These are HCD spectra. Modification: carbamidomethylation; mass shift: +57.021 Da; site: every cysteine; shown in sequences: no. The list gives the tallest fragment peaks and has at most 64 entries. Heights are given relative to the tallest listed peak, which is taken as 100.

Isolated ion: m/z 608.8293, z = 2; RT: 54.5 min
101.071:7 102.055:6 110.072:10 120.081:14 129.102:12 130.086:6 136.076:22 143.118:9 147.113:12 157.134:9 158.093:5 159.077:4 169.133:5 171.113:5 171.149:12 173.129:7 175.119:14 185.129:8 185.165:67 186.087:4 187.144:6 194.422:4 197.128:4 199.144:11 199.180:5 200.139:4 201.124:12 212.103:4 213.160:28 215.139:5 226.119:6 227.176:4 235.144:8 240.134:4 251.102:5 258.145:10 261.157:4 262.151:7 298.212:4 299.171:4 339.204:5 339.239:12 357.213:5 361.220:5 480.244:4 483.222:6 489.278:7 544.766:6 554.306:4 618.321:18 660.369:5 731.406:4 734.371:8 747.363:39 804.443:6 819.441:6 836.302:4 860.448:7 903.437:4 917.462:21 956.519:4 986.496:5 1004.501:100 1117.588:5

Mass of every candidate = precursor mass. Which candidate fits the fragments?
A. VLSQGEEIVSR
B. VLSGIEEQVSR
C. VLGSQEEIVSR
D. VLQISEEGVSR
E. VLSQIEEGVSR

The answer is VLSGIEEQVSR, option B.

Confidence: 99%
What each peak is:
ion	m/z
Q immonium	101.071
E immonium	102.055
internal GI-CO	143.118
y1-NH3+	158.093
internal GI	171.113
internal LS-CO	173.129
y1+	175.119
a2+	185.165
internal LS	201.124
b2+	213.160
internal LSG-H2O	240.134
internal LSG	258.145
y2+	262.151
b4-H2O+	339.204
b4+	357.213
y3+	361.220
y4+	489.278
y5+	618.321
y6+	747.363
y7+	860.448
y8+	917.462
y9-H2O+	986.496
y9+	1004.501
y10+	1117.588